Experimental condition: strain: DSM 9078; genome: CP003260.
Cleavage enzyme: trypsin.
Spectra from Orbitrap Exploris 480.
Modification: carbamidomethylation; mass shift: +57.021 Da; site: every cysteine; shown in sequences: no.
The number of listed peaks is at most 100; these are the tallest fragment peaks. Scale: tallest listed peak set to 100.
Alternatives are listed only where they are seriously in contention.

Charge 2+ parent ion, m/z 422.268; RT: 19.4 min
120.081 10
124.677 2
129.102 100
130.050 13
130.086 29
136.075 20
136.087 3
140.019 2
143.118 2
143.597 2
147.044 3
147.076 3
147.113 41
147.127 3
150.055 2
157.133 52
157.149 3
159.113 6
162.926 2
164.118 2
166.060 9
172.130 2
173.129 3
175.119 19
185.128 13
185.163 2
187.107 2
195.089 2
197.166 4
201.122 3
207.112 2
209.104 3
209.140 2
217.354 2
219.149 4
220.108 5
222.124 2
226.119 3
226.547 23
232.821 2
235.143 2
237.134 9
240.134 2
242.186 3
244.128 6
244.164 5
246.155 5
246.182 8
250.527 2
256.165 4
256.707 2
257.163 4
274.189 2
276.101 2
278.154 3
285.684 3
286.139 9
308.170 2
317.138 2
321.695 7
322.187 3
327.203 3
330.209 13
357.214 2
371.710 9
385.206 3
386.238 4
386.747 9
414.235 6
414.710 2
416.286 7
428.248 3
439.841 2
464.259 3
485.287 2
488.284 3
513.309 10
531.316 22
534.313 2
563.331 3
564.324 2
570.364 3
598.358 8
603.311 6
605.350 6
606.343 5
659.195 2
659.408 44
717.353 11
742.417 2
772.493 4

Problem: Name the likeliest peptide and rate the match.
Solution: ALKDGIVK
Confidence: secure
Also possible: -

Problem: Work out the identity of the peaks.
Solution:
147.113	y1
246.182	y2
416.286	y4
531.316	y5
659.408	y6
330.209	y6²⁺
772.493	y7
386.747	y7²⁺
185.128	b2
428.248	b4
598.358	b6
129.102	y1-H2O
130.086	y1-NH3
513.309	y5-H2O
321.695	y6-NH3²⁺
157.133	a2
570.364	a6
286.139	internal-DGI
357.214	internal-LKD
385.206	internal-DGIV
414.235	internal-LKDG